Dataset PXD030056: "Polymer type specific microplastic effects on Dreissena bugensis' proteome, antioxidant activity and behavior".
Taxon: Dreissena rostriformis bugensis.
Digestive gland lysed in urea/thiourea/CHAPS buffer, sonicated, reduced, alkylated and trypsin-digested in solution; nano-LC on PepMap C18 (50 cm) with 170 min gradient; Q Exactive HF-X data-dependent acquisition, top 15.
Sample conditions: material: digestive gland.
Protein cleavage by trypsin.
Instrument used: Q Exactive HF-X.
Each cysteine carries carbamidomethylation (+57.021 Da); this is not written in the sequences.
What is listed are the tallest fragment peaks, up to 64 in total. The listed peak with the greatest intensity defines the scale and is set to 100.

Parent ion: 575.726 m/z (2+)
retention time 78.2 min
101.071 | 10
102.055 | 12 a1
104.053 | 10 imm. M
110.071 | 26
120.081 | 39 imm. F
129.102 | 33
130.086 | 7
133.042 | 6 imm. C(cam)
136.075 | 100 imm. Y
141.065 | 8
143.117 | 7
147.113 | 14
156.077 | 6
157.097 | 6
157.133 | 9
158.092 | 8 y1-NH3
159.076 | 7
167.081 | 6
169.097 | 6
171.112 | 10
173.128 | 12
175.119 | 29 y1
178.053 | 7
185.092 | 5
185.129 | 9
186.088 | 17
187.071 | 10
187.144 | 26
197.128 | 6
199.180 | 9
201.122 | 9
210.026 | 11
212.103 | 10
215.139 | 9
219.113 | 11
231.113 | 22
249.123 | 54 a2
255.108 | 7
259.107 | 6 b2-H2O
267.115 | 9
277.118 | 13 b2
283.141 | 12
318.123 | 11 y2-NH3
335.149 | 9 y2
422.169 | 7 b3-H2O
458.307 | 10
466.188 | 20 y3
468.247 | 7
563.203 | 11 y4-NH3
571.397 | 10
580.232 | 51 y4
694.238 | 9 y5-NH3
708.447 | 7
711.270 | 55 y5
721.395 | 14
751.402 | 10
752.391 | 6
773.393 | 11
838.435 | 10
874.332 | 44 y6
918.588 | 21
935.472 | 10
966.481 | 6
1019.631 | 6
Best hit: EFYMNMCR
Chance of being right: 99%
Mods: only the fixed ones | Molecular formula: C48H71N13O14S3 | Intensity explained: 51% | Cleavages seen: 6 of 7 | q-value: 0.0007 | Protein match: Tryptophan--tRNA ligase, cytoplasmic (DPMN_097311, A0A9D4R5M3) | Protein positions: 185-192 | Measured neutral mass: 1149.437 Da | Order not fixed by the main ion series: E1-F2